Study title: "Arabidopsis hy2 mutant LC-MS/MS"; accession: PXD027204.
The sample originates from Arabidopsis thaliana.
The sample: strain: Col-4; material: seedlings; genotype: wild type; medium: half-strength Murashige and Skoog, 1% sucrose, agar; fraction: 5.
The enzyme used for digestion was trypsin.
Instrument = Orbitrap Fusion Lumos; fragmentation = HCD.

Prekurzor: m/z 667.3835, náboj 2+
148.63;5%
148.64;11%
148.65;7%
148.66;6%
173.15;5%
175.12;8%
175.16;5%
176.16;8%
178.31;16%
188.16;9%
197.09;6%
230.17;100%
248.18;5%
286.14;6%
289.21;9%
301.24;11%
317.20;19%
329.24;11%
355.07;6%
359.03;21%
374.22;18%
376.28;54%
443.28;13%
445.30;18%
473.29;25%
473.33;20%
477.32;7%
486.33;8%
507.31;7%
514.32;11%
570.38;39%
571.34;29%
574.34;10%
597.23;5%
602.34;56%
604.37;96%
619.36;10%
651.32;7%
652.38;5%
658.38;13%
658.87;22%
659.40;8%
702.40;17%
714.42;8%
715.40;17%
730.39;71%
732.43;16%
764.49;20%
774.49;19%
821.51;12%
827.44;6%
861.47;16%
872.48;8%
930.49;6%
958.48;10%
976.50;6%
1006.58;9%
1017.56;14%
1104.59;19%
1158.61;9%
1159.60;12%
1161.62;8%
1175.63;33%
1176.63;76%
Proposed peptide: [+229.1629]-SGVEQPMK[+229.1629]
Probability: 0.99
Could also be: none close
Mods: a TMT 6/10/11-plex tag on the N-terminus and a TMT 6/10/11-plex tag on K8 | Formula: C52[13C]8H102N12[15N]2O17S | Error: +3.5 ppm | Cleavages seen: 7 of 7 | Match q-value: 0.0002 | Source protein: UDP-glycosyltransferase 73C5 (UGT73C5, Q9ZQ94) | Protein positions: 415-422 | Residues the ladder does not order: none
Peak annotations:
148.63;5% <unassigned>
148.64;11% <unassigned>
148.65;7% <unassigned>
148.66;6% <unassigned>
173.15;5% <unassigned>
175.12;8% <unassigned>
175.16;5% <unassigned>
176.16;8% <unassigned>
178.31;16% <unassigned>
188.16;9% <unassigned>
197.09;6% <unassigned>
230.17;100% <cleaved tag>
248.18;5% <unassigned>
286.14;6% <int GVE>
289.21;9% <a1>
301.24;11% <unassigned>
317.20;19% <b1>
329.24;11% <unassigned>
355.07;6% <unassigned>
359.03;21% <unassigned>
374.22;18% <b2>
376.28;54% <y1>
443.28;13% <unassigned>
445.30;18% <a3>
473.29;25% <b3>
473.33;20% <unassigned>
477.32;7% <unassigned>
486.33;8% <unassigned>
507.31;7% <y2>
514.32;11% <unassigned>
570.38;39% <unassigned>
571.34;29% <unassigned>
574.34;10% <a4>
597.23;5% <unassigned>
602.34;56% <b4>
604.37;96% <y3>
619.36;10% <unassigned>
651.32;7% <unassigned>
652.38;5% <unassigned>
658.38;13% <precursor-H2O^2>
658.87;22% <precursor-NH3^2>
659.40;8% <unassigned>
702.40;17% <a5>
714.42;8% <y4-H2O>
715.40;17% <y4-NH3>
730.39;71% <b5>
732.43;16% <y4>
764.49;20% <unassigned>
774.49;19% <unassigned>
821.51;12% <unassigned>
827.44;6% <b6>
861.47;16% <y5>
872.48;8% <unassigned>
930.49;6% <a7>
958.48;10% <b7>
976.50;6% <unassigned>
1006.58;9% <unassigned>
1017.56;14% <y7>
1104.59;19% <unassigned>
1158.61;9% <unassigned>
1159.60;12% <unassigned>
1161.62;8% <unassigned>
1175.63;33% <unassigned>
1176.63;76% <unassigned>